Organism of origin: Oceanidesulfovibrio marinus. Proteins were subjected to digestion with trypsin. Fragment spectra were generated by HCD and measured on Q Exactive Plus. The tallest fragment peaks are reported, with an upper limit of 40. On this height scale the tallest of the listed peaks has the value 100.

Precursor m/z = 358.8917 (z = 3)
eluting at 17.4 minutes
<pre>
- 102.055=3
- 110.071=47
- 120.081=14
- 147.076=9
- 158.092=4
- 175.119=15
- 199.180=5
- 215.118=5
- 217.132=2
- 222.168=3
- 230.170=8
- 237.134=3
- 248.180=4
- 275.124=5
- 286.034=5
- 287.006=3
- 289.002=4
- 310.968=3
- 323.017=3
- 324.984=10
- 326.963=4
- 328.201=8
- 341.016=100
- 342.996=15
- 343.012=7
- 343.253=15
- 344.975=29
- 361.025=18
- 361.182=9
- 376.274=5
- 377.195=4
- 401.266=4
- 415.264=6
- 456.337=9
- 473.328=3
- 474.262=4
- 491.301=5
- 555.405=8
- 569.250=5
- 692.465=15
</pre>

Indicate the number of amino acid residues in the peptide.
Residue count: 7.

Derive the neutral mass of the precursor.
1073.653 Da, calculated as (m/z − 1.00728) × 3.

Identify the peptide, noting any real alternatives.
(+229.16)-LIVHHVQ - 99%

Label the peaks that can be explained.
147.076 → y1
343.253 → b1
456.337 → b2
555.405 → b3
692.465 → b4
415.264 → b5++
110.071 → imm H
230.170 → intact tag

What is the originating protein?
Uncharacterized protein (E8L03_12355, A0ABX6NGB9), residues 459 to 465.